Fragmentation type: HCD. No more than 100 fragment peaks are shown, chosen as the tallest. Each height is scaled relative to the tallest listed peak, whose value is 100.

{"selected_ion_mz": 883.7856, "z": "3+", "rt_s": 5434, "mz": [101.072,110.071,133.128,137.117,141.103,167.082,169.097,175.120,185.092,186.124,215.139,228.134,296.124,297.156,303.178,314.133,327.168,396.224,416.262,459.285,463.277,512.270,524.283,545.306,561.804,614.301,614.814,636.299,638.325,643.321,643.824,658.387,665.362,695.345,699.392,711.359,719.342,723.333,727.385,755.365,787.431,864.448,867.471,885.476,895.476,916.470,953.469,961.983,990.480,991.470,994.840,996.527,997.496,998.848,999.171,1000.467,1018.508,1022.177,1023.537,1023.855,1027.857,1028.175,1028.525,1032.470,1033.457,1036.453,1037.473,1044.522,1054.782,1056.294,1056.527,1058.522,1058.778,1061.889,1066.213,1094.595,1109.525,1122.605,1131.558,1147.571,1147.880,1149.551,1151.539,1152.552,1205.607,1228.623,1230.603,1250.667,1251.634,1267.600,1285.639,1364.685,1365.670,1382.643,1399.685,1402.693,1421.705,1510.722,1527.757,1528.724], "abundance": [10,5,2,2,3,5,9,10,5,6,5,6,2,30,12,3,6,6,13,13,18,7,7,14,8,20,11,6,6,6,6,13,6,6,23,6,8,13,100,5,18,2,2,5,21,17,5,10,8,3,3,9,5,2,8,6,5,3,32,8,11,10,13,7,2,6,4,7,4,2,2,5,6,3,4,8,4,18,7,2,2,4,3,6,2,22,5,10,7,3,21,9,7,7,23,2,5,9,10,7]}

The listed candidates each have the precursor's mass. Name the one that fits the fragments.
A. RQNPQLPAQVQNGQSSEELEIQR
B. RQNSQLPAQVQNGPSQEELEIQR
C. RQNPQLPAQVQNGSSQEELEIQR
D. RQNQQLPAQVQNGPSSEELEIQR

Candidate B. Series b and y, matched ions: 8 for A, 28 for B, 10 for C and 7 for D.

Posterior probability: 99%
Assigned peaks: 101.072 imm. Q; 141.103 PA-28 internal; 167.082 PS-18 internal; 169.097 PA internal; 175.120 y1; 185.092 PS internal; 228.134 QV internal; 297.156 PAQ internal; 303.178 y2; 396.224 PAQV internal; 416.262 y3; 512.270 b9^2; 524.283 PAQVQ internal; 545.306 y4; 561.804 b10^2; 614.301 b5; 614.814 y10^2; 638.325 PAQVQN internal; 643.321 y11^2; 643.824 y11^2 M+1; 658.387 y5; 699.392 a6; 711.359 b13^2; 727.385 b6; 755.365 y13-18^2; 787.431 y6; 895.476 b8; 916.470 y7; 953.469 y17-17^2; 961.983 y17^2; 1018.508 y18^2; 1023.537 b9; 1044.522 y8; 1122.605 b10; 1131.558 y9; 1228.623 y10; 1250.667 b11; 1285.639 y11; 1364.685 b12; 1382.643 y12-17; 1399.685 y12; 1421.705 b13; 1510.722 y13-17; 1527.757 y13